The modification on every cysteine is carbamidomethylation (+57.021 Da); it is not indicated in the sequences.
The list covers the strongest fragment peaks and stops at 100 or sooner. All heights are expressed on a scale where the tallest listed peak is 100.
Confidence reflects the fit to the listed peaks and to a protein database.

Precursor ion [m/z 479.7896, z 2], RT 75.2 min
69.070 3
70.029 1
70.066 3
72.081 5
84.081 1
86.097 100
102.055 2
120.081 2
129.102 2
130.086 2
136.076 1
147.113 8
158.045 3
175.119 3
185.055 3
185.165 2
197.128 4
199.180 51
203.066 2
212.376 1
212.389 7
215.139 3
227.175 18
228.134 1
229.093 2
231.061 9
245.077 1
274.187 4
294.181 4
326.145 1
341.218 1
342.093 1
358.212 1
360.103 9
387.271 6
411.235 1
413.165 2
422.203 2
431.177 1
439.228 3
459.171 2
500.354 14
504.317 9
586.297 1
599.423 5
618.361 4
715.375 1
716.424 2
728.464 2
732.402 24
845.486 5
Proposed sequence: ILNNPLFK, 0.99
Elemental formula: C46H75N11O11
Matched intensity: 70%
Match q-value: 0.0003
Protein match: histidinol-phosphate transaminase (CNAG_03812, J9VGN9)
Residues: 213-220
Order not shown by the fragments: P5-L6
Fragment matches: {"immonium L/I": 86.10, "a_2": 199.18, "y_6": 732.40, "b_2": 227.18, "y_4": 504.32, "y_1": 147.11, "y_7": 845.49, "y_5": 618.36, "y_2": 294.18, "immonium P": 70.07, "int(LNNP)": 439.23, "y_1-NH3": 130.09, "y_1-H2O": 129.10, "immonium F": 120.08, "int(NN)": 229.09, "b_3": 341.22, "int(LN)": 228.13, "int(PLF)": 358.21, "immonium K-NH3": 84.08, "int(NNP)": 326.15, "y_6-NH3": 715.38}

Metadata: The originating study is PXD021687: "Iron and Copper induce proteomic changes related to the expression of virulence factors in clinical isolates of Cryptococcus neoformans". Sample source (organism): Cryptococcus neoformans VNI. Sample conditions: strain: clinical isolate 2807 (VNI); material: cytoplasmic protein extract of yeast cells; medium: minimal medium. Peptides were produced with trypsin as the protease. Note that the instrument was Q Exactive HF.